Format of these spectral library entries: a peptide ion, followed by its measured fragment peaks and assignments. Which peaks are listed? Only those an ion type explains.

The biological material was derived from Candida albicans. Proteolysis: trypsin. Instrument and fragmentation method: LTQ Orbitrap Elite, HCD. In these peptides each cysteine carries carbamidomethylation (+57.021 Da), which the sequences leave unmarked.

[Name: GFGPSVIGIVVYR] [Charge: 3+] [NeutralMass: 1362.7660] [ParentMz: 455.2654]
120.082 100 [immonium F]
127.087 13 [int. GP-CO]
136.076 18 [immonium Y]
143.119 19 [int. IG-CO]
155.082 15 [int. GP]
157.098 5 [int. PS-CO]
158.093 10 [y1-NH3]
167.082 7 [int. PS-H2O]
171.114 9 [int. IG]
171.150 10 [int. VV-CO]
175.120 38 [y1]
177.103 60 [a2]
185.093 8 [int. PS]
185.166 12 [int. VI-CO]
199.145 7 [int. VV]
205.099 12 [b2]
213.161 6 [int. VI]
224.104 15 [int. GPS-H2O]
242.115 13 [int. GPS]
262.120 4 [b3]
266.150 7 [int. PSV-H2O]
270.182 13 [int. VIG]
284.162 4 [int. PSV]
321.158 24 [y2-NH3]
338.184 32 [y2]
341.183 4 [int. GPSV]
420.226 7 [y3-NH3]
428.196 6 [b5-H2O]
437.254 58 [y3]
517.281 4 [a6]
527.263 13 [b6-H2O]
536.322 63 [y4]
545.276 6 [b6]
649.406 10 [y5]
697.367 6 [b8-H2O]
706.429 63 [y6]
819.513 21 [y7]
1005.617 6 [y9]
Match probability: 0.99

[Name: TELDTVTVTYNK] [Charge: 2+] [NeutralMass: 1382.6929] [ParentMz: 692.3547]
102.056 19 [immonium E]
129.103 89 [y1-H2O]
130.087 31 [y1-NH3]
136.076 100 [immonium Y]
147.114 69 [y1]
203.104 62 [a2]
231.098 76 [b2]
261.158 15 [y2]
330.169 32 [int. LDT]
525.264 19 [y4]
725.387 19 [y6]
1040.531 15 [y9]
1153.613 14 [y10]
Match probability: 0.99

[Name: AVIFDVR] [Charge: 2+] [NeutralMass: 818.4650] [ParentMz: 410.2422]
120.081 58 [immonium F]
143.118 71 [a2]
153.103 6 [b2-H2O]
158.093 9 [y1-NH3]
171.113 24 [b2]
175.120 38 [y1]
257.162 9 [y2-NH3]
274.188 100 [y2]
389.215 10 [y3]
536.285 25 [y4]
649.369 32 [y5]
Match probability: 0.95

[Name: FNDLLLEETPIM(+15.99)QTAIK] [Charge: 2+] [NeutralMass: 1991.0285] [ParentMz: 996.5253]
120.082 72 [immonium F]
129.103 16 [y1-H2O]
130.087 11 [y1-NH3]
147.114 16 [y1]
183.150 12 [int. PI-CO]
199.182 8 [int. LL-CO]
201.125 15 [int. DL-CO]
211.145 8 [int. PI]
227.177 13 [int. LL]
229.119 15 [int. DL]
230.080 12 [int. ND]
243.135 7 [int. LE]
260.199 8 [y2]
262.120 28 [b2]
342.205 11 [int. DLL]
343.164 30 [int. NDL]
358.182 7 [int. PIM(+15.99)]
360.122 8 [b3-NH3]
377.148 100 [b3]
432.283 7 [y4]
456.247 13 [int. NDLL]
462.238 17 [a4]
473.206 12 [b4-NH3]
486.241 7 [int. PIM(+15.99)Q]
490.233 31 [b4]
575.320 12 [a5]
586.292 12 [b5-NH3]
603.321 23 [b5]
643.382 10 [y6-CH4SO]
707.385 14 [y6]
853.521 25 [y8-CH4SO]
917.522 35 [y8]
954.567 12 [y9-CH4SO]
1018.568 17 [y9]
1083.610 14 [y10-CH4SO]
1147.605 18 [y10]
1276.661 24 [y11]
1389.737 20 [y12]
1502.800 7 [y13]
1503.794 8 [y13 isotope]
Match probability: 0.99